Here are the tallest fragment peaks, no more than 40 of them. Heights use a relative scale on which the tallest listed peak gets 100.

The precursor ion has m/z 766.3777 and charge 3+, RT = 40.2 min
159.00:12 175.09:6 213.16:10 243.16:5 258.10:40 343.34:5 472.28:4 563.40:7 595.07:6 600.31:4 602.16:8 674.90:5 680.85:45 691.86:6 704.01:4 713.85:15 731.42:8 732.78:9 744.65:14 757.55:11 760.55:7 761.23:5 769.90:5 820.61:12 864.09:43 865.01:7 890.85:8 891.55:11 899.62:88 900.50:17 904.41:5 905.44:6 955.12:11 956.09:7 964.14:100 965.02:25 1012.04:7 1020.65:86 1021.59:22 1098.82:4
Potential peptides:
1. TGVLEASTRPC(cam)PHC(cam)EGTGLVR, 0.99
Calculated mass: 2296.1052 Da
Precursor error: +2.6 ppm
Explained intensity: 76%
Backbone bonds with an ion: 14 of 20
Protein match: Ribonuclease E (rne, A0ABU5LQ99)
Residues: 469-489
Observed mass: 2296.111 Da
Order not fixed by the main ion series: P10-C11, P12-H13, G16-V20
Explained peaks:
  159.00 b2
  175.09 y1
  258.10 b3
  472.28 a5
  563.40 y10^2+
  602.16 y6
  680.85 y18^3+
  691.86 y12^2+
  704.01 b13^2+
  713.85 y19^3+
  731.42 y7
  732.78 y20^3+
  760.55 prec-18^3+
  769.90 y13^2+
  820.61 y14^2+
  864.09 y15^2+
  891.55 y8
  899.62 y16^2+
  955.12 y17-18^2+
  964.14 y17^2+
  1020.65 y18^2+
  1098.82 y20^2+

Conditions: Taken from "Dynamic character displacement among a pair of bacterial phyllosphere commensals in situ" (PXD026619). Species in the dataset: Rhizobium sp. Leaf68 and Sphingomonas sp. Leaf257. The sample was digested using trypsin. Instrument: Orbitrap Fusion; fragmentation: HCD. Fragment m/z values are accurate only to about 0.5.